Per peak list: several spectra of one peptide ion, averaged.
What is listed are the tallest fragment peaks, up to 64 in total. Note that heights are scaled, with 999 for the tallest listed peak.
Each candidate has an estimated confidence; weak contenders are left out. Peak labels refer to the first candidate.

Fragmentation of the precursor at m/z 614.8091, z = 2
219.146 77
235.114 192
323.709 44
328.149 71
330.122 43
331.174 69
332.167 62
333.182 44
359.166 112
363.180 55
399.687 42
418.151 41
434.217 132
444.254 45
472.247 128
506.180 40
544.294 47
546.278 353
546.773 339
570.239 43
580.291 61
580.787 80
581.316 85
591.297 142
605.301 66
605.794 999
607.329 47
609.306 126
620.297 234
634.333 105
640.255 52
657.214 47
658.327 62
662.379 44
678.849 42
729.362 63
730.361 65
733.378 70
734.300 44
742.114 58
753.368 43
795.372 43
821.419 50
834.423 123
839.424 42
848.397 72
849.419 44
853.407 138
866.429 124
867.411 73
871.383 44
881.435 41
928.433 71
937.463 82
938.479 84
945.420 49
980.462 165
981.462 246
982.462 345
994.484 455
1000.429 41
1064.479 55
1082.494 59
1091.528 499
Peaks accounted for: y_3 +SEK 363.180, y_4 +A 434.217, y_5 +W 620.297, y_6 +I 733.378, y_8 +GF 937.463, y_9 +G 994.484, y_10 +P 1091.528, y_10^2 546.278, b_2 +HP 235.114, b_6 609.306, b_7 +W 795.372, b_8 +A 866.429, b_10 +SE 1082.494, b_6-H2O 591.297, b_8-H2O 848.397, b_10-H2O 1064.479, a_6 581.316, prec-H2O^2 605.794, internal PGGF 359.166, internal PGGFI 472.247, internal PGGFIW 658.327, y_10^2+i 546.773, y_8+i 938.479
Best candidate: HPGGFIWASEK
Confidence in the match: very strong, 99%
PTMs: none
Chemical formula: C58H81N15O15
Theoretical neutral mass: 1227.6037 Da
Order not shown by the fragments: G4-F5, S9-E10

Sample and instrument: The biological material was derived from Zea mays. The peptide ions were fragmented by CID.